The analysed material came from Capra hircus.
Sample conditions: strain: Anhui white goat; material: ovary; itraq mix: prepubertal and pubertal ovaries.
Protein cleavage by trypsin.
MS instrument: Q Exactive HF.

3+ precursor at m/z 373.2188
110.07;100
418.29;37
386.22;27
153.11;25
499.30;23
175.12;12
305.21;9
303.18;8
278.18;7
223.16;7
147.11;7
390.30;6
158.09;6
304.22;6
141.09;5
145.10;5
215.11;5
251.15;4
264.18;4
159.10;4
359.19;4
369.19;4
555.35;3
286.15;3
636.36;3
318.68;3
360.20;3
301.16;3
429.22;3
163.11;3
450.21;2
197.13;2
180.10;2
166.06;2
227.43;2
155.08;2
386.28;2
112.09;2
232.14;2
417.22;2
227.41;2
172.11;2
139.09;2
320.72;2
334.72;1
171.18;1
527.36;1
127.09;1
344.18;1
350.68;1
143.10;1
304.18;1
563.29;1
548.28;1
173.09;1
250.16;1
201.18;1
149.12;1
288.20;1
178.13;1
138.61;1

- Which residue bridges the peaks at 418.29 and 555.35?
  Difference 137.06, in line with histidine (H) (residue mass 137.06).

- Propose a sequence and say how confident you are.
  [+304.2054]-IHLM[+15.9949]AGR
Probability: 99%

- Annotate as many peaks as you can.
  110.07 = imm H, 112.09 = imm R-NH3, 158.09 = y1-NH3, 175.12 = y1, 215.11 = y2-NH3, 223.16 = internal HL-CO, 232.14 = y2, 251.15 = internal HL, 278.18 = b2++, 286.15 = y3-NH3, 303.18 = y3, 318.68 = y6-CH4SO++, 334.72 = b3++, 350.68 = y6++, 386.22 = y4-CH4SO, 390.30 = a1, 418.29 = b1, 450.21 = y4, 499.30 = y5-CH4SO, 527.36 = a2, 555.35 = b2, 563.29 = y5, 636.36 = y6-CH4SO